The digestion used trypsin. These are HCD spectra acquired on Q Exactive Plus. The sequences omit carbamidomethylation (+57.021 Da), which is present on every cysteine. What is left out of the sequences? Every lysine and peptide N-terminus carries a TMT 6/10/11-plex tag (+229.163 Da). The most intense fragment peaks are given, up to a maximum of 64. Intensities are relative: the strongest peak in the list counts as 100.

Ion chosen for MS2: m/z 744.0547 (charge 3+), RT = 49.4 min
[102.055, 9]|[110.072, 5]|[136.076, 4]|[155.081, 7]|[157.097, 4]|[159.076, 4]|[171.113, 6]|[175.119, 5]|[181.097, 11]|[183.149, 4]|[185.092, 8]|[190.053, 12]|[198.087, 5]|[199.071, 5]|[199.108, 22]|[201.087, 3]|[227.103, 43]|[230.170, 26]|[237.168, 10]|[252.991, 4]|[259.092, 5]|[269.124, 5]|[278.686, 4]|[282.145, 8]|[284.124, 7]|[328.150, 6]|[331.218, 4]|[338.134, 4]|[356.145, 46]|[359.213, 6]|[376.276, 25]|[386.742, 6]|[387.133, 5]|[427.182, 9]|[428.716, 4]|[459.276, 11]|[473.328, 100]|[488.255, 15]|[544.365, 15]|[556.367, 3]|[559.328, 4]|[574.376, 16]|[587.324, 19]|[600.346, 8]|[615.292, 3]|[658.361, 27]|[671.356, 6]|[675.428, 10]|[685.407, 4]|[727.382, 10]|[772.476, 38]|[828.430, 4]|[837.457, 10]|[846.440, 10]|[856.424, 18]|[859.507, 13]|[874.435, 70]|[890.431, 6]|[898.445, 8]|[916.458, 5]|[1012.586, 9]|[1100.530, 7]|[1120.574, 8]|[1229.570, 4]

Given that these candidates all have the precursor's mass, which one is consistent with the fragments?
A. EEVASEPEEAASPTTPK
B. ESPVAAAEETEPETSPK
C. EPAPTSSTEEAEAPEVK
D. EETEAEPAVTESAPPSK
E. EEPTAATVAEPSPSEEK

Answer A: EEVASEPEEAASPTTPK. Matched b and y ions stand at 15 for A, 4 for B, 4 for C, 3 for D and 4 for E.

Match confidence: confident, 99%
Fragment assignments: imm E at 102.055; int SP-28 at 157.097; int AS at 159.076; int VA at 171.113; int PT-18 at 181.097; int SP at 185.092; int PT at 199.108; int EA at 201.087; int EP at 227.103; whole tag at 230.170; y(2)(2+) at 237.168; int EE at 259.092; y(3)-18(2+) at 278.686; a(1) at 331.218; int EPE-18 at 338.134; int EPE at 356.145; b(1) at 359.213; y(1) at 376.276; y(5)(2+) at 386.742; int PEEA at 427.182; y(2) at 473.328; b(2) at 488.255; y(3)-18 at 556.367; a(3) at 559.328; y(3) at 574.376; b(3) at 587.324; b(4) at 658.361; y(4) at 675.428; b(5)-18 at 727.382; y(5) at 772.476; a(6) at 846.440; b(6)-18 at 856.424; y(6) at 859.507; b(6) at 874.435; b(8) at 1100.530; b(9) at 1229.570